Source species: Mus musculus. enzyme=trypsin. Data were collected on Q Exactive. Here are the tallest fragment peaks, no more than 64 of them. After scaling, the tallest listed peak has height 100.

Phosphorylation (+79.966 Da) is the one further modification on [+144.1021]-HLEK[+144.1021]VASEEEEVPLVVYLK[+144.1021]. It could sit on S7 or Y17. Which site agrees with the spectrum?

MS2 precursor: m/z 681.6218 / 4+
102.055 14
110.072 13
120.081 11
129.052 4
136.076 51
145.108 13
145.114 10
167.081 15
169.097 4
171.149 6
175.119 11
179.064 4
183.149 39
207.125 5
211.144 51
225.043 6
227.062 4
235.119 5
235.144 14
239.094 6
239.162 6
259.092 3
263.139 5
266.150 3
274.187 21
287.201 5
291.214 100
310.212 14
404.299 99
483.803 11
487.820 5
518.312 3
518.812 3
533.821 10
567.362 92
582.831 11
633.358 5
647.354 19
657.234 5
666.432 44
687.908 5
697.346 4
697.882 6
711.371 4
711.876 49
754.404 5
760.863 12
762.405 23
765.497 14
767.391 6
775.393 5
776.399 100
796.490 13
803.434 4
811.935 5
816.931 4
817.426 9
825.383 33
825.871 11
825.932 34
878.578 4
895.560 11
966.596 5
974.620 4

A modification at S7 accounts for y(3) at 567.362, y(4) at 666.432 and b(11)²⁺ at 825.383, whereas one at Y17 does not. It is on S7, making the peptide [+144.1021]-HLEK[+144.1021]VAS[+79.9663]EEEEVPLVVYLK[+144.1021].

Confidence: near certain, 99%
Peak annotations:
| m/z | ion |
|---|---|
| 102.055 | imm. E |
| 110.072 | imm. H |
| 136.076 | imm. Y |
| 145.108 | cleaved tag |
| 183.149 | internal PL-CO |
| 211.144 | internal PL |
| 235.144 | internal VY-CO |
| 259.092 | internal EE |
| 263.139 | internal VY |
| 274.187 | y(1)-NH3 |
| 291.214 | y(1) |
| 310.212 | internal VPL |
| 404.299 | y(2) |
| 483.803 | b(6)²⁺ |
| 518.312 | b(7)-H3PO4²⁺ |
| 518.812 | b(7)-H3PO4²⁺ iso1 |
| 567.362 | y(3) |
| 582.831 | b(8)-H3PO4²⁺ |
| 647.354 | b(9)-H3PO4²⁺ |
| 666.432 | y(4) |
| 711.876 | b(10)-H3PO4²⁺ |
| 760.863 | b(10)²⁺ |
| 765.497 | y(5) |
| 776.399 | b(11)-H3PO4²⁺ |
| 796.490 | b(4) |
| 825.383 | b(11)²⁺ |
| 825.932 | b(12)-H3PO4²⁺ |
| 878.578 | y(6) |
| 895.560 | b(5) |
| 966.596 | b(6) |